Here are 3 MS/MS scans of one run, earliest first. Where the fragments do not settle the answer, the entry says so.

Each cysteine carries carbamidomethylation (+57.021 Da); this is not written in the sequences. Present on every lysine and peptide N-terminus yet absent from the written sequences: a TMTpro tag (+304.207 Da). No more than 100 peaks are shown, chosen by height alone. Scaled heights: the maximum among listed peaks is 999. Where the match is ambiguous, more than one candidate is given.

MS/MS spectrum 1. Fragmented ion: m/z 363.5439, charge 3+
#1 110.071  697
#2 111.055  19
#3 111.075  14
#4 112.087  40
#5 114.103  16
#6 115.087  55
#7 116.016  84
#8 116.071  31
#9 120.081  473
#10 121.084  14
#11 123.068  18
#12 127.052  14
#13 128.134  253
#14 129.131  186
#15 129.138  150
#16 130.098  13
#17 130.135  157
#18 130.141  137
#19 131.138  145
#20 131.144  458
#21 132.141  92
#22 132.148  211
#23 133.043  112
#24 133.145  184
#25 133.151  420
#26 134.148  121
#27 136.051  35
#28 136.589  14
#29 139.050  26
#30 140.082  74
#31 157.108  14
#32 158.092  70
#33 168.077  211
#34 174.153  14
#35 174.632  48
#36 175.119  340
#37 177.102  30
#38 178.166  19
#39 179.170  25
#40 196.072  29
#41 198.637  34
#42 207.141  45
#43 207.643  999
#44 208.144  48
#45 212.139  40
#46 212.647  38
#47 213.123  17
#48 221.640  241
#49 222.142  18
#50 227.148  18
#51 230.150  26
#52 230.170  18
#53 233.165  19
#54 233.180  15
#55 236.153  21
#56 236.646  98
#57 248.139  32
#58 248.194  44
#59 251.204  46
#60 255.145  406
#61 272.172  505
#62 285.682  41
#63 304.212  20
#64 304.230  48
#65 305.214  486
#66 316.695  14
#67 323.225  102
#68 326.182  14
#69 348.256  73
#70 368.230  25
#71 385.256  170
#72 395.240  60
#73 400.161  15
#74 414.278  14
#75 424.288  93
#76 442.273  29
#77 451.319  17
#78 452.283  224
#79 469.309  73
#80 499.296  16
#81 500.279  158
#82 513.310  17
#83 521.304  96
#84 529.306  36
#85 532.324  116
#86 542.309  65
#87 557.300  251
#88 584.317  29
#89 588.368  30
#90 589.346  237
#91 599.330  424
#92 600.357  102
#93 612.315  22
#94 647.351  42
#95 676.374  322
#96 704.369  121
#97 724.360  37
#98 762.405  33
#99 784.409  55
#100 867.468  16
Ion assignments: 175.12 is y1, 272.17 is y2, 136.59 is y2(2+), 385.26 is y3, 236.65 is y4(2+), 442.27 is b1, 221.64 is b1(2+), 529.31 is b2, 157.11 is y1-H2O, 158.09 is y1-NH3, 255.15 is y2-NH3, 368.23 is y3-NH3, 414.28 is a1, 110.07 is immonium H, 112.09 is immonium R-NH3, 305.21 is tag ion, 128.13 is reporter ion, 129.13 is reporter ion, 129.14 is reporter ion, 130.14 is reporter ion, 130.14 is reporter ion, 131.14 is reporter ion, 131.14 is reporter ion, 132.14 is reporter ion, 132.15 is reporter ion, 133.15 is reporter ion, 133.15 is reporter ion, 134.15 is reporter ion, 111.08 is immonium H iso1, 222.14 is b1(2+) iso1
Potential peptides:
#1 HSSSLPR at M+1 (prob. 95%)
Molecular formula: C40[13C]7H79N13[15N]2O14 | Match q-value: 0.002 | Precursor neutral mass: 1087.610 Da (M+1 peak)

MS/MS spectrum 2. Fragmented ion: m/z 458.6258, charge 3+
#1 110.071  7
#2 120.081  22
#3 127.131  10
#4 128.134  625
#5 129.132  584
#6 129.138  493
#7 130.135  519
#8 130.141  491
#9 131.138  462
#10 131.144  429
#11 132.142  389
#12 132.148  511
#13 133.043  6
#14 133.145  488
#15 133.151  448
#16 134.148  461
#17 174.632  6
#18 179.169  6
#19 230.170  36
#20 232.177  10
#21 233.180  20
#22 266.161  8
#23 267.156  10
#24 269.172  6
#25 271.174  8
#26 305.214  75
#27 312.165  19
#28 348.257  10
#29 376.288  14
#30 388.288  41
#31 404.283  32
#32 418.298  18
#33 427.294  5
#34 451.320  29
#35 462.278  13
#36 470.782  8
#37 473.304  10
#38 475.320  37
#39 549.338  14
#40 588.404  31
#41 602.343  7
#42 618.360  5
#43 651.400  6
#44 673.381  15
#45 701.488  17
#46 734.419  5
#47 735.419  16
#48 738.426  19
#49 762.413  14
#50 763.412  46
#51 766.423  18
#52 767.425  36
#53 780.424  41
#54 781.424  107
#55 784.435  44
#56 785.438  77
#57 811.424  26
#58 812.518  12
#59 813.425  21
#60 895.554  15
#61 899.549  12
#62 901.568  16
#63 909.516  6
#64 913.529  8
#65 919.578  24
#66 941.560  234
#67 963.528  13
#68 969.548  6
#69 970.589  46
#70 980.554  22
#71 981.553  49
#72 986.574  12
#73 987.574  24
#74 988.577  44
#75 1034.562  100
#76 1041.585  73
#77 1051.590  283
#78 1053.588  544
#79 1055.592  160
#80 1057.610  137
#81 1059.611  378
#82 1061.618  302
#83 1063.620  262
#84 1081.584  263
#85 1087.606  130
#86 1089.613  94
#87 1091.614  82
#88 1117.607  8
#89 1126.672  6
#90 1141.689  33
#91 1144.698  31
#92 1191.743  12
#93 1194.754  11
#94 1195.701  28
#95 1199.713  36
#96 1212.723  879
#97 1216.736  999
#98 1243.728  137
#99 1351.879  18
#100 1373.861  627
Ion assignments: 451.32 is y1, 602.34 is y2, 673.38 is y3, 899.55 is y5, 970.59 is y6, 404.28 is b1, 475.32 is b2, 588.40 is b3, 701.49 is b4, 376.29 is a1, 1373.86 is precursor, 305.21 is tag ion, 127.13 is reporter ion, 128.13 is reporter ion, 129.13 is reporter ion, 129.14 is reporter ion, 130.14 is reporter ion, 130.14 is reporter ion, 131.14 is reporter ion, 131.14 is reporter ion, 132.14 is reporter ion, 132.15 is reporter ion, 133.15 is reporter ion, 133.15 is reporter ion, 134.15 is reporter ion
Potential peptides:
#1 VAILAEK with a sodium ion in place of a proton (+21.982 Da); the site is not settled (prob. 40%)
Precursor neutral mass: 1372.856 Da

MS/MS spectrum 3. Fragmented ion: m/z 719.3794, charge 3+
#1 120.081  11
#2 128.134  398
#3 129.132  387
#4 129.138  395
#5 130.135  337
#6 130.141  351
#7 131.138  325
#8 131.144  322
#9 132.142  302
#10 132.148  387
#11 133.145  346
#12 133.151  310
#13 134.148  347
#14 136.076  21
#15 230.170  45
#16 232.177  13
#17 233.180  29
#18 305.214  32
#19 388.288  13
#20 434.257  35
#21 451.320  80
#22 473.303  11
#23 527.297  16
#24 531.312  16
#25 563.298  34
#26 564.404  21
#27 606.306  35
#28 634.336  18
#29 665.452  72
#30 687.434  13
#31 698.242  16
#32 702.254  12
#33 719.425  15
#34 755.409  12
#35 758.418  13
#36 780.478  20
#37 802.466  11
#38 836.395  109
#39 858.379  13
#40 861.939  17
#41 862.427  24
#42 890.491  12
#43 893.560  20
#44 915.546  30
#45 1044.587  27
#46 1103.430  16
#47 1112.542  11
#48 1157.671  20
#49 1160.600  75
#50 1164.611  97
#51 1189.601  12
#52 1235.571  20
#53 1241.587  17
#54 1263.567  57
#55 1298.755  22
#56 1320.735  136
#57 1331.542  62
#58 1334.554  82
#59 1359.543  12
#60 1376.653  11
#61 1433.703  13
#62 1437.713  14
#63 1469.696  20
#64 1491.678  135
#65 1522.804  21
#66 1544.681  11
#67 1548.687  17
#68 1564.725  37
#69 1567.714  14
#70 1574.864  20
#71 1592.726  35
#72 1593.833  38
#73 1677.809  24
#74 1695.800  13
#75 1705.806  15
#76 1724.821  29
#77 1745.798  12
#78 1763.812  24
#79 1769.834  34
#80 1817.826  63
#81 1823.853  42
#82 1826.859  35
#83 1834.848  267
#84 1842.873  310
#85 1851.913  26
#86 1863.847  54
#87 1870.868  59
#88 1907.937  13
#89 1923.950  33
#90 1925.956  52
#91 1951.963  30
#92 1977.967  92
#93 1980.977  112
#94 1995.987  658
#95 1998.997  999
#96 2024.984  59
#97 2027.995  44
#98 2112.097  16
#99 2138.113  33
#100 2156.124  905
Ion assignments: 451.32 is y1, 564.40 is y2, 665.45 is y3, 780.48 is y4, 893.56 is y5, 1044.59 is y6, 1157.67 is y7, 1320.74 is y8, 1522.80 is y10, 1593.83 is y11, 861.94 is y12(2+), 434.26 is b1, 563.30 is b2, 634.34 is b3, 836.40 is b5, 1112.54 is b7, 1263.57 is b8, 1376.65 is b9, 1491.68 is b10, 1592.73 is b11, 1705.81 is b12, 1235.57 is a8, 1564.73 is a11, 1677.81 is a12, 2156.12 is precursor, 136.08 is immonium Y, 305.21 is tag ion, 128.13 is reporter ion, 129.13 is reporter ion, 129.14 is reporter ion, 130.14 is reporter ion, 130.14 is reporter ion, 131.14 is reporter ion, 131.14 is reporter ion, 132.14 is reporter ion, 132.15 is reporter ion, 133.15 is reporter ion, 133.15 is reporter ion, 134.15 is reporter ion
Potential peptides:
#1 EEASDYLELDTIK with a sodium ion in place of a proton (+21.982 Da) (unlocalised) (prob. 90%)
Precursor neutral mass: 2155.116 Da

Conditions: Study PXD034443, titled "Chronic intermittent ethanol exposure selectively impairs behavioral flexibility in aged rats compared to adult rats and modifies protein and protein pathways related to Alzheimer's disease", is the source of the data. Sampled organism(s): Rattus norvegicus. Sample details: material: hippocampus; time: aged (70 weeks old at start); tmt mix: ethanol gavage and water gavage rats; fraction: 13. The sample was digested using trypsin. The data come from Q Exactive HF.